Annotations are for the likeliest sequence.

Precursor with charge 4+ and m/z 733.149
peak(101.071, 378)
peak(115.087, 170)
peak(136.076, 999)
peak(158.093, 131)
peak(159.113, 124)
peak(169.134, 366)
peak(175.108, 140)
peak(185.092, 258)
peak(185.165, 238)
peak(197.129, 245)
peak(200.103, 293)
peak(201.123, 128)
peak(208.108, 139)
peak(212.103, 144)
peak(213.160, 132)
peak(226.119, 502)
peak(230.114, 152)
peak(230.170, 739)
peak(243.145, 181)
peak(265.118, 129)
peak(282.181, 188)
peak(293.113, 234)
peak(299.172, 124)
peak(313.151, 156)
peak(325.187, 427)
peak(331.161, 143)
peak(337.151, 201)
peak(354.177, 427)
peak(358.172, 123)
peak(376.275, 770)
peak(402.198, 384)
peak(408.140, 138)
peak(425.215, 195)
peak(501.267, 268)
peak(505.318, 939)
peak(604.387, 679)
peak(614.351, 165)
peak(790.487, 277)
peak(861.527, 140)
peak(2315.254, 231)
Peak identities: 376.275 y1 +K(tmt), 505.318 y2 +E, 604.387 y3 +V, 790.487 y5 +SV, 861.527 y6 +A, 331.161 b3 +TTQ, 402.198 b4 +A, 501.267 b5 +V, 614.351 b6 +I, 185.092 b2-H2O, 313.151 b3-H2O, 175.108 a2, 169.134 internal PV-CO, 185.165 internal VI-CO, 197.129 internal PV, 200.103 internal QA, 201.123 internal SI, 212.103 internal TQ-H2O, 213.160 internal VI, 226.119 internal QP, 230.114 internal TQ, 265.118 internal YE-CO, 293.113 internal YE, 299.172 internal QAV, 325.187 internal PVQ, 354.177 internal QPQ, 358.172 internal QAAS, 408.140 internal YED, 425.215 internal PQQA, 101.071 imm Q, 136.076 imm Y, 230.170 whole tag
Leading candidate: TTQAVIVSIYEDPVQPQQAASVVEK(tmt) [90%]
PTMs: a TMT 6/10/11-plex tag on K25
Formula: C127[13C]4H214N31[15N]O43
Theoretical neutral mass: 2928.5647 Da
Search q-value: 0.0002
Protein match: Profilin (chic, P25843)
Residues: 92-116
Species: Drosophila melanogaster
Neutral mass: 2928.567 Da
Residues the ladder does not order: T1-Q3, V7-A19, S21-V22

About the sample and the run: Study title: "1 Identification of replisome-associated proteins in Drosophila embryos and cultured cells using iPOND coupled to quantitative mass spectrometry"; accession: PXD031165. Organism(s): Drosophila melanogaster. Conditions of this sample: material: whole embryos; time: 3-5 h after egg laying (post-MZT); extract: iPOND streptavidin pull-down of EdU-labelled nascent chromatin; multiplexed conditions: EdU pulse and thymidine chase replicates. Digest: trypsin. Tandem mass spectra were obtained by HCD.